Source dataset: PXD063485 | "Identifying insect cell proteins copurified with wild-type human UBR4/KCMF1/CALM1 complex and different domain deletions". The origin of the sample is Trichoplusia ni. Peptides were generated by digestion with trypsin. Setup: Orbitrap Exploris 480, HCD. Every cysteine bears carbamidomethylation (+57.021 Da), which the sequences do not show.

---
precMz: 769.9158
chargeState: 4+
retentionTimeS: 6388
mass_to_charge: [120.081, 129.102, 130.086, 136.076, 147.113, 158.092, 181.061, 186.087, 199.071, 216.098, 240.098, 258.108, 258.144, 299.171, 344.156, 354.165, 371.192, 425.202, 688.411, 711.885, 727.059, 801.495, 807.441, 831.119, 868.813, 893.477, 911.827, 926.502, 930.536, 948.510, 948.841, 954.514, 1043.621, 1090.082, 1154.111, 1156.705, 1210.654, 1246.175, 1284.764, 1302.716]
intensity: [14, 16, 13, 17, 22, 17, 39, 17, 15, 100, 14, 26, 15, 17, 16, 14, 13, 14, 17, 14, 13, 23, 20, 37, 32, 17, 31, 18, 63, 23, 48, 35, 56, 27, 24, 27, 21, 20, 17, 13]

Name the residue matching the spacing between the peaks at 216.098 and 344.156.
Observed 128.058, residue mass 128.059, matched to glutamine (Q).

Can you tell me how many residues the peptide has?
Peptide length = 26 residues.

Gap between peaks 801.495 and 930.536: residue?
They sit 129.041 apart, and that matches glutamate (E) (residue mass 129.043).

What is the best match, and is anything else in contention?
SQQELALQGFRENYQQLIELSRGLQK
Estimated probability: 90%

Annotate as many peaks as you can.
147.11: y1; 688.41: y6; 801.50: y7; 930.54: y8; 1043.62: y9; 1156.71: y10; 1284.76: y11; 1090.08: y18++; 727.06: y18+++; 1154.11: y19++; 1210.65: y20++; 807.44: y20+++; 1246.18: y21++; 831.12: y21+++; 1302.72: y22++; 868.81: y22+++; 911.83: y23+++; 954.51: y24+++; 216.10: b2; 344.16: b3; 129.10: y1-H2O; 130.09: y1-NH3; 258.14: y2-NH3; 199.07: b2-NH3; 158.09: int. QG-CO; 186.09: int. QG; 240.10: int. QE-H2O; 258.11: int. QE; 299.17: int. LQG; 371.19: int. QEL; 120.08: imm. F; 136.08: imm. Y

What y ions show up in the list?
y1, y6, y7, y8, y9, y10, y11, y18, y19, y20, y21, y22, y23 and y24.

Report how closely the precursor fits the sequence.
The calculated value is m/z 769.9098, and the resulting error is +7.8 ppm.